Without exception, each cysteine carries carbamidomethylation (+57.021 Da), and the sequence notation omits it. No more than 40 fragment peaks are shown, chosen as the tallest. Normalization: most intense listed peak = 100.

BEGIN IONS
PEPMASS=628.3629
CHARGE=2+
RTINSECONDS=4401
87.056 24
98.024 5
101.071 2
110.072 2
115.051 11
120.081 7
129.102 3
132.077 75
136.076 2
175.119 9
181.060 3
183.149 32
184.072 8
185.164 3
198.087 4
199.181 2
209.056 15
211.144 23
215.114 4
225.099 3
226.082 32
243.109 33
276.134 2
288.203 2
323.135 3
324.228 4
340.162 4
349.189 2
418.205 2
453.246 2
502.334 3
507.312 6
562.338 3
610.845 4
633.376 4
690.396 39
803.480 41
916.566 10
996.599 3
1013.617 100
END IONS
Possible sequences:
- NQPIIGMTILR: secure
Modified residues: none | Elemental formula: C55H98N16O15S | Theoretical neutral mass: 1254.7118 Da | From protein: DUF2147 domain-containing protein (MXAN_2208, Q1DA93) | Species: Myxococcus xanthus | Precursor neutral mass: 1254.711 Da | Stretches of unproven order: N1-Q2, T8-I9
What each peak is: 87.056: a1, 101.071: immonium Q, 175.119: y1, 183.149: internal PI-CO, 211.144: internal PI, 215.114: a2, 225.099: b2-H2O, 226.082: b2-NH3, 243.109: b2, 288.203: y2, 323.135: b3-NH3, 324.228: internal PII, 340.162: b3, 453.246: b4, 502.334: y4, 507.312: y9^2+, 562.338: y10-H2O^2+, 633.376: y5, 690.396: y6, 803.480: y7, 916.566: y8, 996.599: y9-NH3, 1013.617: y9

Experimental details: The sample originates from Myxococcus xanthus DK 1622. enzyme=trypsin. The peptides were measured on Q Exactive.